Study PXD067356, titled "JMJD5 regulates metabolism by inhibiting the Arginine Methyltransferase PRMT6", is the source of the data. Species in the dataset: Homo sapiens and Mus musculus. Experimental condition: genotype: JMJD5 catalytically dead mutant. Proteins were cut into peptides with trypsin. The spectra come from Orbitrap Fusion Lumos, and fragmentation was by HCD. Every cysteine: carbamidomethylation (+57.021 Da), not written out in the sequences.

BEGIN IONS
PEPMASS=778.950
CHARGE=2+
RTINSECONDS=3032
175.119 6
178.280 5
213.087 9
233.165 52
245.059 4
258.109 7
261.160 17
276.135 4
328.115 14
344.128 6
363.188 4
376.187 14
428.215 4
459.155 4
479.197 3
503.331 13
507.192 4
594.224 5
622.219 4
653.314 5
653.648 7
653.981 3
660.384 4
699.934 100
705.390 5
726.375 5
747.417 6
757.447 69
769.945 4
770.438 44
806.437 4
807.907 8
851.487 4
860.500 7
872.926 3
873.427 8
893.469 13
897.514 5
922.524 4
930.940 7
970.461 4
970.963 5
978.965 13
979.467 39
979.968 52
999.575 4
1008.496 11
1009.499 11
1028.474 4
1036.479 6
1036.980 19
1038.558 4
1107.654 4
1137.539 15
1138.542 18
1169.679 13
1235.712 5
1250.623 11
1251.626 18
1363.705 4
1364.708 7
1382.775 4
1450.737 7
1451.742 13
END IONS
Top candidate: (+43.01)-DVIGLRISPLQFR
P(correct): 70%
Assigned peaks:
699.934: y12²⁺
770.438: prec-NH3²⁺
1169.679: y10-NH3
860.500: y7
258.109: b2
175.119: y1
747.417: y6
1235.712: b11
897.514: b8
1107.654: b10
999.575: y8-NH3
660.384: y5
428.215: b4
769.945: prec-H2O²⁺
1382.775: b12